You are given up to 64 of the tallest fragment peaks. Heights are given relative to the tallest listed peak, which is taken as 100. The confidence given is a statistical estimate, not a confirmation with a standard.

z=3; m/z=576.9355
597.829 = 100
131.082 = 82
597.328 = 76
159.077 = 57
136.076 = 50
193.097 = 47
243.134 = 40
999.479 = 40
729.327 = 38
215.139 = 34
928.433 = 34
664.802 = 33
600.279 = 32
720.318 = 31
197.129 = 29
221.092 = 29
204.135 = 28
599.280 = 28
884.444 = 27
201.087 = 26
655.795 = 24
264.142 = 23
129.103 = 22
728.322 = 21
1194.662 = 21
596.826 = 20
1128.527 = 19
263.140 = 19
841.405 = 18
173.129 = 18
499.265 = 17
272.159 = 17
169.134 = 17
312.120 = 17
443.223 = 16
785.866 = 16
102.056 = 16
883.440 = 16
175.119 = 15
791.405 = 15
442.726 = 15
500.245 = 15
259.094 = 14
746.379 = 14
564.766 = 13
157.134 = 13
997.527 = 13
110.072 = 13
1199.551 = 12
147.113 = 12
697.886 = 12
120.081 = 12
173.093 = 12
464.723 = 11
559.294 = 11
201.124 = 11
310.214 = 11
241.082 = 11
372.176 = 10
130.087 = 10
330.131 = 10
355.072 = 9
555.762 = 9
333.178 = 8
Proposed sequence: SALEEAEASLEHEEGK (99%)
PTMs: none
Formula: C71H113N19O31
Cleavages seen: 13 of 15
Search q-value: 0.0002
Observed mass: 1727.785 Da
Peak identities:
102.056,immonium E
110.072,immonium H
129.103,y_1-H2O
130.087,y_1-NH3
131.082,a_2
147.113,y_1
159.077,b_2
173.093,int. EA-CO
173.129,int. SL-CO
201.087,int. EA
201.124,int. SL
204.135,y_2
215.139,int. LE-CO
241.082,int. EE-H2O
243.134,int. LE
259.094,int. EE
272.159,b_3
312.120,int. EEA-H2O
330.131,int. EEA
333.178,y_3
372.176,int. LEE
464.723,y_8++
500.245,y_9++
555.762,y_10-H2O++
564.766,y_10++
599.280,y_5
600.279,y_11++
655.795,y_12-H2O++
664.802,y_12++
720.318,y_13-H2O++
728.322,y_6
729.327,y_13++
785.866,y_14++
841.405,y_7
928.433,y_8
999.479,y_9
1128.527,y_10
1199.551,y_11

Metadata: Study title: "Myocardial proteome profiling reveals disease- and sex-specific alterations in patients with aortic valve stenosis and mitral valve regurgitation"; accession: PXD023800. Biological source: Homo sapiens. Recorded for this sample: run type: pooled QC; method: Q Exactive HF-X, label-free data-dependent acquisition, unfractionated. enzyme=trypsin. Peptides were fragmented with HCD.